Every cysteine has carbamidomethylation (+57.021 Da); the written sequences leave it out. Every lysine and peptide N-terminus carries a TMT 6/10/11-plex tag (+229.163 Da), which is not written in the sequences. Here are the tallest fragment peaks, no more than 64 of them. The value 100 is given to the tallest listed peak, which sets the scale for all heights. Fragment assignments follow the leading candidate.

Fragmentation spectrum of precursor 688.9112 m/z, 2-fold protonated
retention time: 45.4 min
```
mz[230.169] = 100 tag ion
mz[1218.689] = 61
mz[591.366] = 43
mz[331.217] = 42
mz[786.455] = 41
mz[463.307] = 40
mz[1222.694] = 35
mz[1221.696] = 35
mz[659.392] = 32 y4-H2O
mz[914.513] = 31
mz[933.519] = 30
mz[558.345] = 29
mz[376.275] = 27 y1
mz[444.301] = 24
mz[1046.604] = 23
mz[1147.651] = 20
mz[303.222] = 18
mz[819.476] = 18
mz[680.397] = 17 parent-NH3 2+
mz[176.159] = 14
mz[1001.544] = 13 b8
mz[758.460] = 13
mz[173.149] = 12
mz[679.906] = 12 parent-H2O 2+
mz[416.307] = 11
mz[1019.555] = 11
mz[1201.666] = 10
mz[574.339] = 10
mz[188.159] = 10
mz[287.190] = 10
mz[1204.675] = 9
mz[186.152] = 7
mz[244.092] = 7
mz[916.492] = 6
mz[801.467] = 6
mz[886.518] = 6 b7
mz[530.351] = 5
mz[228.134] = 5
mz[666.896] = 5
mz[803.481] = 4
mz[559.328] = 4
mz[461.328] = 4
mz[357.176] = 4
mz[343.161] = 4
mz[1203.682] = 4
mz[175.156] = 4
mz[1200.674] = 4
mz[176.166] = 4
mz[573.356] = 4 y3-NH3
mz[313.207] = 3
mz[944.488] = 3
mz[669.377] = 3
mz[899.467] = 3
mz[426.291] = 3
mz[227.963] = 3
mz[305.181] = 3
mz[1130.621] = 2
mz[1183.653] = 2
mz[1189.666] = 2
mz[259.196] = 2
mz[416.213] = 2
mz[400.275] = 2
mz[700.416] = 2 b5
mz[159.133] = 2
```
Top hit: LAQTGSVDK, probability 0.50
Observed mass: 1375.808 Da

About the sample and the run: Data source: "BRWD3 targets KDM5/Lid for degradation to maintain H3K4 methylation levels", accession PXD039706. Species: Drosophila melanogaster. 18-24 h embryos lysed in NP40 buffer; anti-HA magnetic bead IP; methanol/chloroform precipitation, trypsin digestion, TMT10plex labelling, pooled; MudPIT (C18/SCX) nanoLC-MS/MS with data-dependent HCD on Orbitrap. Sample details: material: embryos; time: 18-24 h after egg laying; extract: anti-HA immunoprecipitation; mixed conditions: BRWD3-HA IP and Oregon-R control IP, 3 replicates each. The sample was digested using trypsin. Instrument and fragmentation method: Orbitrap Fusion, HCD.